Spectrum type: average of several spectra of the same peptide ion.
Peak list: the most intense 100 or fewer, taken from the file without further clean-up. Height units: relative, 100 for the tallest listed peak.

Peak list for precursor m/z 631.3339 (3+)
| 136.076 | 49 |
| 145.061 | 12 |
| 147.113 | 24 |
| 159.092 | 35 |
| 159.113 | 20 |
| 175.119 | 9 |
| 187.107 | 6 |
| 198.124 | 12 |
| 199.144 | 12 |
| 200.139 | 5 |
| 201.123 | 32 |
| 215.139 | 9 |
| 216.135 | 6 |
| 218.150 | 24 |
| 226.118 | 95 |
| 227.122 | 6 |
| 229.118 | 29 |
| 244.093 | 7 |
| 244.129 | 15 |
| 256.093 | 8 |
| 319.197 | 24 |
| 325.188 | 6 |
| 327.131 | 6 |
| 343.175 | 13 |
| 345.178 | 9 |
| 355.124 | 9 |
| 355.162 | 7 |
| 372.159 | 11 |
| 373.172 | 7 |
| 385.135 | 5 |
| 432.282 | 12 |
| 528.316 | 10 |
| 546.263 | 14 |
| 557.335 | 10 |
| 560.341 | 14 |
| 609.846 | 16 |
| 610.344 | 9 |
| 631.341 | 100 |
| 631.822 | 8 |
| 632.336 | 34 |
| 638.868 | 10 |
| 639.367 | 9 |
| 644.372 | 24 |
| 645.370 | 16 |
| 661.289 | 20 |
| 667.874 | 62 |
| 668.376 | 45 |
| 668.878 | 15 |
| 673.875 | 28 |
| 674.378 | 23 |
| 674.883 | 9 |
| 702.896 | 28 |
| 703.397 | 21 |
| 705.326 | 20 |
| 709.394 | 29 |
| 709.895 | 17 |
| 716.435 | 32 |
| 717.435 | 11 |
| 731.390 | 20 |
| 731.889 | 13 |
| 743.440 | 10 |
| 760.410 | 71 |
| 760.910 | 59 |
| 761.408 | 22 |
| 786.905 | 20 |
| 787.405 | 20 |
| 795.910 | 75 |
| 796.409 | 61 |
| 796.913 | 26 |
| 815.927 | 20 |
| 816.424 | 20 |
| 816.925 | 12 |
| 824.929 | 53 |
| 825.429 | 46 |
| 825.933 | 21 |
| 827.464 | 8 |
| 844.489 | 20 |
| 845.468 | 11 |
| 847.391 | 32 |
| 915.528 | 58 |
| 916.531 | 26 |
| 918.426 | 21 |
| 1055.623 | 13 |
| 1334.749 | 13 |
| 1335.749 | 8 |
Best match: GSVENGAYK[Propionamide]AQGVQLTAK
How sure: 0.99
Also possible: -
Source protein: Outer membrane protein A (ompA, P0A910)
Protein positions: 86-103
Assignments: 136.076 (immonium Y), 145.061 (b2), 147.113 (y1), 159.113 (SV-CO internal), 187.107 (SV internal), 200.139 (y2-H2O), 201.123 (y2-NH3), 215.139 (LT internal), 216.135 (a3), 218.150 (y2), 226.118 (b3-H2O), 227.122 (b3-H2O+i), 229.118 (VE internal), 244.093 (EN internal), 244.129 (b3), 319.197 (y3), 345.178 (a4), 355.162 (b4-H2O), 373.172 (b4), 432.282 (y4), 560.341 (y5), 631.341 (prec(3+)), 716.435 (y7), 717.435 (y7+i), 760.410 (y14(2+)), 760.910 (y14(2+)+i), 761.408 (y14(2+)+2i), 815.927 (y15-H2O(2+)), 816.424 (y15-H2O(2+)+i), 816.925 (y15-H2O(2+)+2i), 824.929 (y15(2+)), 825.429 (y15(2+)+i), 825.933 (y15(2+)+2i), 827.464 (y8-NH3), 844.489 (y8), 915.528 (y9), 916.531 (y9+i)

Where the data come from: This sample is of Escherichia coli origin. The method of fragmentation was HCD.